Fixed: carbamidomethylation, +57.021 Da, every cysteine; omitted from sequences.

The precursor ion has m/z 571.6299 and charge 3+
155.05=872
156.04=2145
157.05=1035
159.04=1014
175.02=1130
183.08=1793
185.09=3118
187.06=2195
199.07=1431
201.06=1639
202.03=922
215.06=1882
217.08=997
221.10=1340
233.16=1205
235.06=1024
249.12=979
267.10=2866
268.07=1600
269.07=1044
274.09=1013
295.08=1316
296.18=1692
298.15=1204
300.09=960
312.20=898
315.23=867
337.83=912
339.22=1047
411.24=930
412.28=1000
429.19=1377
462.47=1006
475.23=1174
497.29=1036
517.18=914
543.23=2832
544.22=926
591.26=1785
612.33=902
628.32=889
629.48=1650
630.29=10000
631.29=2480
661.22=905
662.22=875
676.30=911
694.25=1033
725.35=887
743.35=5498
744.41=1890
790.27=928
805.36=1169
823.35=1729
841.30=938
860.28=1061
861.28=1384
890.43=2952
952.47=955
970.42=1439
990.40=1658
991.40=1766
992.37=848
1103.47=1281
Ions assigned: 185.09 y1 +R[Label:13C(6)15N(4)] | 298.15 y2 +L | 429.19 y3 +M | 215.06 y3 2+ | 543.23 y4 +N | 630.29 y5 +S | 743.35 y6 +L | 890.43 y7 +F | 991.40 y8 +T | 274.09 b2 +K[Label:13C(6)15N(2)]H | 591.26 b5 +SVM | 296.18 b5 2+ | 823.35 b7 +MT | 412.28 b7 2+ | 970.42 b8 +F | 411.24 y3-H2O | 725.35 y6-H2O | 805.36 b7-H2O | 544.22 y4 isotope | 631.29 y5 isotope | 744.41 y6 isotope | 992.37 y8 isotope
Assignment: K[Label:13C(6)15N(2)]HSVMMTFLSNMLR[Label:13C(6)15N(4)], very strong
Elemental formula: C61[13C]12H123N15[15N]6O19S3; Calculated mass: 1711.8691 Da; Error: -0.7 ppm; Backbone bonds with an ion: 10 of 13; From protein: Coatomer subunit gamma-2 (COPG2, Q9UBF2); Residues: 393-406; Residues whose order the peaks leave open: K1-H2, S3-M5

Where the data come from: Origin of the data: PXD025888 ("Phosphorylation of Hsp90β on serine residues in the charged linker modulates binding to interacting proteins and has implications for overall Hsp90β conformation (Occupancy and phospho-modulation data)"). The sample was sourced from Homo sapiens. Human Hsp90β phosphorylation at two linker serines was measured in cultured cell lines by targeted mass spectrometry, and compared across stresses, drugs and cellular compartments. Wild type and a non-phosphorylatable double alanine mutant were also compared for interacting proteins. The experiment used Orbitrap Fusion as its mass spectrometer. Fragment tolerance: 0.5 m/z.